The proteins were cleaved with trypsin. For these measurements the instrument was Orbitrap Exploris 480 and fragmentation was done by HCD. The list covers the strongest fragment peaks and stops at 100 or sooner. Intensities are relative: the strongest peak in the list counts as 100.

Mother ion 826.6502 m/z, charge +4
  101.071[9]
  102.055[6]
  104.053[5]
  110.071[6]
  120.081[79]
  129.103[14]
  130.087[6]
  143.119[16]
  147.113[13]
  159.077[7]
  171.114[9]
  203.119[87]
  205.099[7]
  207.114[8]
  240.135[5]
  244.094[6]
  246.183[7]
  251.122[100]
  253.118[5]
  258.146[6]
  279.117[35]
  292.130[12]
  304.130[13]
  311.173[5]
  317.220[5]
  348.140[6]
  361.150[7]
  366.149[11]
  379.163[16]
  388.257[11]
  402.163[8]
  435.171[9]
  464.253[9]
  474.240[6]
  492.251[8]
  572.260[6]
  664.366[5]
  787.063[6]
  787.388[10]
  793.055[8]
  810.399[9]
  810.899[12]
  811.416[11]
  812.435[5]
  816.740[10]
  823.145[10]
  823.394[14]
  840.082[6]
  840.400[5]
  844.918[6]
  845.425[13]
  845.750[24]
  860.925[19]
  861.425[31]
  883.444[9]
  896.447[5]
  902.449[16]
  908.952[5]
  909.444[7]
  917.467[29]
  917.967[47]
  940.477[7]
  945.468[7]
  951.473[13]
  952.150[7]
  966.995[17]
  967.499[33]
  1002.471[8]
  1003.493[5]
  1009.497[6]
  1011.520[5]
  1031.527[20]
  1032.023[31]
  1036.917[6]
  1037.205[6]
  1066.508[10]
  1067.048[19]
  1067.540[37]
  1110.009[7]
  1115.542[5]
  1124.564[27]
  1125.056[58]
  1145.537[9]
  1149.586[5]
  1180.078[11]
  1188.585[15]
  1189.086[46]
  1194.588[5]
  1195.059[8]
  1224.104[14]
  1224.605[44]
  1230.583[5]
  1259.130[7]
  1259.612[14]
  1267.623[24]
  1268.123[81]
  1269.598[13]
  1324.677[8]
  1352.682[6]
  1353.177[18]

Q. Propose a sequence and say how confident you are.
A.
#1 FMSSFGLSAQDAEVLTAERDHAEFFEAAVK: 99%

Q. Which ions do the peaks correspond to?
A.
101.071 Q immonium
102.055 E immonium
104.053 M immonium
110.071 H immonium
120.081 F immonium
129.103 y(1)-H2O
130.087 y(1)-NH3
147.113 y(1)
240.135 int GLS-H2O
246.183 y(2)
251.122 a(2)
258.146 int GLS
279.117 b(2)
292.130 int SFG
317.220 y(3)
348.140 b(3)-H2O
366.149 b(3)
379.163 int SSFG
388.257 y(4)
402.163 int SAQD
435.171 b(4)-H2O
664.366 y(6)
810.399 y(14)²⁺
810.899 y(14)²⁺ M+1
845.425 y(23)³⁺
860.925 y(15)²⁺
861.425 y(15)²⁺ M+1
908.952 y(16)-NH3²⁺
917.467 y(16)²⁺
917.967 y(16)²⁺ M+1
940.477 y(8)
966.995 y(17)²⁺
967.499 y(17)²⁺ M+1
1011.520 y(9)
1031.527 y(18)²⁺
1032.023 y(18)²⁺ M+1
1067.048 y(19)²⁺
1115.542 y(20)-H2O²⁺
1124.564 y(20)²⁺
1125.056 y(20)²⁺ M+1
1180.078 y(21)-NH3²⁺
1188.585 y(21)²⁺
1224.104 y(22)²⁺
1267.623 y(23)²⁺
1352.682 y(25)²⁺
1353.177 y(25)²⁺ M+1

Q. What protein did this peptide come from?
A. Aspartyl/glutamyl-tRNA(Asn/Gln) amidotransferase subunit B (gatB, Q72AV5, Nitratidesulfovibrio vulgaris), residues 306 to 335.

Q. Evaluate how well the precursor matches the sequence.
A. Expected m/z 826.6461; deviation +4.9 ppm.